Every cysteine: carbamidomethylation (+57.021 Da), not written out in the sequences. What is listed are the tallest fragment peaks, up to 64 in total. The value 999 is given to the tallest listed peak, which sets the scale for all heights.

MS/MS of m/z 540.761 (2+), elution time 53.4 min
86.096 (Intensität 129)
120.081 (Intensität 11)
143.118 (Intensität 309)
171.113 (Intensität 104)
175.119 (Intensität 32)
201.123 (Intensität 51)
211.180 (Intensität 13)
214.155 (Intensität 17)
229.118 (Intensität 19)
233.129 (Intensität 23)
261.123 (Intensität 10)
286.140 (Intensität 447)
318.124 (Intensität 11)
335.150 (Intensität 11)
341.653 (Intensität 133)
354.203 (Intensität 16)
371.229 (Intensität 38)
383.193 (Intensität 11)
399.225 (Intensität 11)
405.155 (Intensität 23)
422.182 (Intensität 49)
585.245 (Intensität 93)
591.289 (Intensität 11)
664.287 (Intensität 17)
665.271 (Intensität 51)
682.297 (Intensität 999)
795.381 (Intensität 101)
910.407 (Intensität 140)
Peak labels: 86.096 immonium L/I, 143.118 a2, 171.113 b2, 175.119 y1, 201.123 int LD-CO, 229.118 int LD, 233.129 int PY-CO, 261.123 int PY, 286.140 b3, 318.124 y2-NH3, 335.150 y2, 341.653 y5++, 371.229 a4, 399.225 b4, 405.155 y3-NH3, 422.182 y3, 585.245 y4, 664.287 y5-H2O, 665.271 y5-NH3, 682.297 y5, 795.381 y6, 910.407 y7
Peptide call: GLDLPYSCR, confident
Mods: only the fixed ones
Chemical formula: C46H73N13O15S
Matched intensity: 97%
Bonds covered: 7 of 8
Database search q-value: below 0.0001
Neutral mass: 1079.507 Da
Residues the ladder does not order: G1-L2

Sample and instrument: The analysed material came from Lathyrus oleraceus. Sample conditions: material: chloroplast membrane fraction; extract: sucrose gradient membrane fraction, in-gel tryptic digest. The proteins were cleaved with trypsin. The peptides were measured on Orbitrap Eclipse.